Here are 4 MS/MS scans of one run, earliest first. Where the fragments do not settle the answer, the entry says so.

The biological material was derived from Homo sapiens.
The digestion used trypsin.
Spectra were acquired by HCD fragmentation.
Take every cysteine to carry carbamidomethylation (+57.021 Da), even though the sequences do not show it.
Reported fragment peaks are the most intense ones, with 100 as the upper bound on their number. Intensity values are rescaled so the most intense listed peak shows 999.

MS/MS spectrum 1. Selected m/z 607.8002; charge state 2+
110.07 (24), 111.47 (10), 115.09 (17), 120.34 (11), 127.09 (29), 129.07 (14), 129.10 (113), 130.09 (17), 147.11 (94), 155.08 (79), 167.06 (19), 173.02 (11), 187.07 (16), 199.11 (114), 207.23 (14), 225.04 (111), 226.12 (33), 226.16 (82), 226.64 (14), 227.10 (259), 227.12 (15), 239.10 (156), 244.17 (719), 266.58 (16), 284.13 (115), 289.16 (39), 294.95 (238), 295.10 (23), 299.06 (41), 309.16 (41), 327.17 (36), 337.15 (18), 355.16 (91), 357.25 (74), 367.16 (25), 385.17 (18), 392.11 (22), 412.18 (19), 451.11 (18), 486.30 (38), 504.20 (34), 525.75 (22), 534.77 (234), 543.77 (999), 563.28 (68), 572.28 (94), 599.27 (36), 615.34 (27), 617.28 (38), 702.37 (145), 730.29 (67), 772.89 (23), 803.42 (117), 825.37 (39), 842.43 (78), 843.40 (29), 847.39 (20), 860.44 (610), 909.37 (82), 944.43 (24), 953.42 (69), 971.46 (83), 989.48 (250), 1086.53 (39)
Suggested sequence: AGPEGTSQ[Deamidated]EIPK (confidence 99%)
Matched intensity: 78% | From protein: Ribonucleases P/MRP protein subunit POP1 (POP1, Q99575) | Species: Homo sapiens | Precursor neutral mass: 1213.586 Da
Annotated peaks:
mz,ion
127.09,int(GP-CO)
129.07,b2
129.10,y1-H2O
130.09,y1-NH3
147.11,y1
155.08,int(GP)
187.07,int(EG)
199.11,int(PE-CO)
226.12,b3
226.16,y2-H2O
227.10,int(PE)
244.17,y2
284.13,int(GPE)
327.17,a4
337.15,b4-H2O
355.16,b4
357.25,y3
385.17,int(PEGT)
412.18,b5
486.30,y4
534.77,y10-H2O²⁺
543.77,y10²⁺
563.28,y11-H2O²⁺
572.28,y11²⁺
615.34,y5
702.37,y6
803.42,y7
842.43,y8-H2O
860.44,y8
953.42,b10-H2O
989.48,y9
1086.53,y10

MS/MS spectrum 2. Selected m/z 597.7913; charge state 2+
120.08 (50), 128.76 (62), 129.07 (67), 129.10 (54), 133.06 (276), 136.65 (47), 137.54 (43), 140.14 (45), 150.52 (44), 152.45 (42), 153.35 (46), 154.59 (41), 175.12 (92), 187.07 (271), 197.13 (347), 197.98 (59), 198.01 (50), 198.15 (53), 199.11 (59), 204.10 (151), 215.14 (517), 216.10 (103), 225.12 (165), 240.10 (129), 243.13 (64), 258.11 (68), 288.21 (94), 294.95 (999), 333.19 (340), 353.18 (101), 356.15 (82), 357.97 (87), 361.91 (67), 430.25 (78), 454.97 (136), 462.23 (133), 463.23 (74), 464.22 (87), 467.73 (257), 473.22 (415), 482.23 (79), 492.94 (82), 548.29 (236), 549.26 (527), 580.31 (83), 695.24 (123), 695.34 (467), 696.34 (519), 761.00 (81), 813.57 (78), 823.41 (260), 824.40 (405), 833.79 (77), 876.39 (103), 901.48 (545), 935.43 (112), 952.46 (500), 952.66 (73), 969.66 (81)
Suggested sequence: EIQQFSQ[Deamidated]GTR (confidence 98%)
Matched intensity: 37% | From protein: Nucleolus and neural progenitor protein (NEPRO, Q6NW34) | Species: Homo sapiens | Precursor neutral mass: 1193.568 Da
Annotated peaks:
mz,ion
120.08,imm. F
175.12,y1
215.14,a2
225.12,b2-H2O
243.13,b2
333.19,y3
353.18,b3-H2O
462.23,y4
467.73,y8-H2O²⁺
482.23,b4-NH3
549.26,y5
696.34,y6
824.40,y7
935.43,y8-NH3
952.46,y8

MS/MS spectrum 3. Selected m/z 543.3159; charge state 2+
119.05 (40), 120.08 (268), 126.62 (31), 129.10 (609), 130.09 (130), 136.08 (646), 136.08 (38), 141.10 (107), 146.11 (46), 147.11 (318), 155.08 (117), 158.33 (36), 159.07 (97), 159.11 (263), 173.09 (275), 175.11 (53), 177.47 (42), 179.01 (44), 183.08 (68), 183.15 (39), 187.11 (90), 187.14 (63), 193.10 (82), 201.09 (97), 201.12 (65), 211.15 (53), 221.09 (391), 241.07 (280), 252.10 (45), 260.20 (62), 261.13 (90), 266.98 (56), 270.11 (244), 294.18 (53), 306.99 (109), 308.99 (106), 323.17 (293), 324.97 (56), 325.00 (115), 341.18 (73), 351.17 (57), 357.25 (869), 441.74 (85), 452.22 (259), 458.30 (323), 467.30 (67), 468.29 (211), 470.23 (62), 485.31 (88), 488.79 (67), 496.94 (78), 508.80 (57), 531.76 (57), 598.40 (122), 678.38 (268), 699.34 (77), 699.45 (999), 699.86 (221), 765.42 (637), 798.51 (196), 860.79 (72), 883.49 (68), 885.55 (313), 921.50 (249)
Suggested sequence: Q[Deamidated]ASVTLQPLK (confidence 99%)
Matched intensity: 44% | From protein: Ribonuclease P protein subunit p38 (RPP38, P78345) | Species: Homo sapiens | Precursor neutral mass: 1084.617 Da
Annotated peaks:
mz,ion
129.10,y1-H2O
130.09,y1-NH3
147.11,y1
173.09,a2
183.08,b2-H2O
201.09,b2
260.20,y2
270.11,b3-H2O
357.25,y3
468.29,y4-NH3
470.23,b5-H2O
485.31,y4
598.40,y5
699.45,y6
798.51,y7
885.55,y8
921.50,b9-H2O

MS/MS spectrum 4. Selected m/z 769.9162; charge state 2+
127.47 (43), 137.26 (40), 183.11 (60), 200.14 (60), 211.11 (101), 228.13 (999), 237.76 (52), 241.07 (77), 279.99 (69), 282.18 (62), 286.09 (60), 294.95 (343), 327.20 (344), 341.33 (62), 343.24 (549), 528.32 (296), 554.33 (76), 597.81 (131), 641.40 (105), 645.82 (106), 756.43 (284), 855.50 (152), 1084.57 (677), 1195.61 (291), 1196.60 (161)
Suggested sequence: INVQNN[Deamidated]VDLGQPVK (confidence 70%) or INVQN[Deamidated]NVDLGQPVK (confidence 30%)
The site of the modification is ambiguous.
From protein: Nucleolus and neural progenitor protein (NEPRO, Q6NW34) | Species: Homo sapiens | Precursor neutral mass: 1537.818 Da
Annotated peaks (best match):
mz,ion
200.14,a2
211.11,b2-NH3
228.13,b2
327.20,b3
343.24,y3
528.32,y5
597.81,y11-H2O²⁺
641.40,y6
756.43,y7
855.50,y8
1084.57,y10
1195.61,y11-NH3
1196.60,b11